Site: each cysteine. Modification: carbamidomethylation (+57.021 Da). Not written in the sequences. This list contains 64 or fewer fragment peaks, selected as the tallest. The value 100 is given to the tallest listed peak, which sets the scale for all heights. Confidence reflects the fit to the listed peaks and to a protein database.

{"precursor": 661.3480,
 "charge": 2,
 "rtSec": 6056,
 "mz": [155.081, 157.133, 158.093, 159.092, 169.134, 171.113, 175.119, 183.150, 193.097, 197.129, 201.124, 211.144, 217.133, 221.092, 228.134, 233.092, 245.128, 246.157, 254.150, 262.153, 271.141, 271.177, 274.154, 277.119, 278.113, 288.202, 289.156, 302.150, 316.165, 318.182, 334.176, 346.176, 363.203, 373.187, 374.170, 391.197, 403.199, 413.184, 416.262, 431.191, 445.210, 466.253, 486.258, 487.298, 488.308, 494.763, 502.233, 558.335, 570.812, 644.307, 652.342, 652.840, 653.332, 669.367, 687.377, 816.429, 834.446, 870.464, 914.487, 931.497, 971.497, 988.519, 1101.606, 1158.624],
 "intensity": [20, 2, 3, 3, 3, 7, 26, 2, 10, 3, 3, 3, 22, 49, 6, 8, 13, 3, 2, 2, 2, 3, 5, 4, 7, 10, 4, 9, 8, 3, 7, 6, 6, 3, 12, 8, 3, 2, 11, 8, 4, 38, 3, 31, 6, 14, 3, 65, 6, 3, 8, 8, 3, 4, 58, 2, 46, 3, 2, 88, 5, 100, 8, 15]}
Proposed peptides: {"YGLGPFEAAQLR": "firm, 99%"}
Modified residues: none; Chemical formula: C61H92N16O17; Monoisotopic mass: 1320.6826 Da; Precursor error: -0.9 ppm; Share of listed intensity explained: 90%; Backbone bonds with an ion: 11 of 11; Protein: Co-chaperone DjlA N-terminal domain-containing protein (SPO1309, Q5LTV3); Species: Ruegeria pomeroyi; Stretches of unproven order: none
Peak identities: 155.081 is internal-GP, 158.093 is y1-NH3, 171.113 is internal-GL, 175.119 is y1, 193.097 is a2, 217.133 is internal-PF-CO, 221.092 is b2, 228.134 is internal-GLG, 245.128 is internal-PF, 271.141 is internal-AAQ, 271.177 is y2-NH3, 277.119 is internal-FE, 288.202 is y2, 302.150 is internal-GPF, 316.165 is b3-H2O, 334.176 is b3, 363.203 is a4, 373.187 is b4-H2O, 374.170 is internal-PFE, 391.197 is b4, 416.262 is y3, 431.191 is internal-GPFE, 445.210 is internal-PFEA, 466.253 is y8(2+), 487.298 is y4, 494.763 is y9(2+), 558.335 is y5, 570.812 is y11-H2O(2+), 644.307 is internal-PFEAAQ, 652.342 is precursor-H2O(2+), 652.840 is precursor-NH3(2+), 669.367 is y6-H2O, 687.377 is y6, 816.429 is y7-H2O, 834.446 is y7, 931.497 is y8, 971.497 is y9-NH3, 988.519 is y9, 1101.606 is y10, 1158.624 is y11

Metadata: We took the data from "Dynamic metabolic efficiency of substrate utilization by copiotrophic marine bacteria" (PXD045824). Species listed for the study: Alteromonas macleodii and Ruegeria pomeroyi DSS-3. Protein extracts, tryptic digest; trap and C18 Reprosil-Gold nanoLC column, 190 min formic acid/acetonitrile gradient; Orbitrap Fusion, orbitrap MS1 at 240000 resolution, data-dependent ion-trap MS/MS, label-free. Peptides were generated by digestion with trypsin. The instrument was Orbitrap Fusion.